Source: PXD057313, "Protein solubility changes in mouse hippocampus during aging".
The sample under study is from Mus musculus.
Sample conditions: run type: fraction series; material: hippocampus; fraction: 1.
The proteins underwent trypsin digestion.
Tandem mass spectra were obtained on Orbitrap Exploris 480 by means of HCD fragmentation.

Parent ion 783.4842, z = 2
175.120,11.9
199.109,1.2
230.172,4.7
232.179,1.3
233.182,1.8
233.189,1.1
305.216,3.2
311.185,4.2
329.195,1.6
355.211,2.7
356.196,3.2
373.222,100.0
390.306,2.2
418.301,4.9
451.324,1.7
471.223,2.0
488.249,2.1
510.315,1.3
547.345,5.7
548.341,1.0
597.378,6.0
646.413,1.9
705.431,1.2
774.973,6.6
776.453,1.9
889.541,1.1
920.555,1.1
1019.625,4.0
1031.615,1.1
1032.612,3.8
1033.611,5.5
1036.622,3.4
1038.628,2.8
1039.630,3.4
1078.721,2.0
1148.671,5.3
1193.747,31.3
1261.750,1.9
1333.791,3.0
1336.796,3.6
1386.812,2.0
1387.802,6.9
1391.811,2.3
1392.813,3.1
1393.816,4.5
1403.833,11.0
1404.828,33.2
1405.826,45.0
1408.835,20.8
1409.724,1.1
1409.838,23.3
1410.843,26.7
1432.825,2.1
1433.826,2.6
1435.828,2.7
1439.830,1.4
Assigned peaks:
175.120  y(1) +R
373.222  y(3) +PT
488.249  y(4) +D
920.555  y(5) +K[TMTpro]
1019.625  y(6) +V
510.315  y(6)++
1148.671  y(7) +E
418.301  b(1) +[TMTpro]-L
547.345  b(2) +E
646.413  b(3) +V
1078.721  b(4) +K[TMTpro]
1193.747  b(5) +D
597.378  b(5)++
355.211  y(3)-H2O
356.196  y(3)-NH3
471.223  y(4)-NH3
390.306  a(1)
774.973  precursor-NH3++
199.109  int PT
548.341  int K[TMTpro]D
776.453  int EVK[TMTpro]D
305.216  intact tag
Top candidate: [TMTpro]-LEVK[TMTpro]DPTR [very strong]
Mods: a TMTpro tag on the N-terminus and a TMTpro tag on K4
Formula: C57[13C]14H122N14[15N]4O20
Matched intensity: 46%
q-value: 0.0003
From protein: Neurofascin (Nfasc, Q810U3)
Observed mass: 1564.954 Da
Order not fixed by the main ion series: P6-T7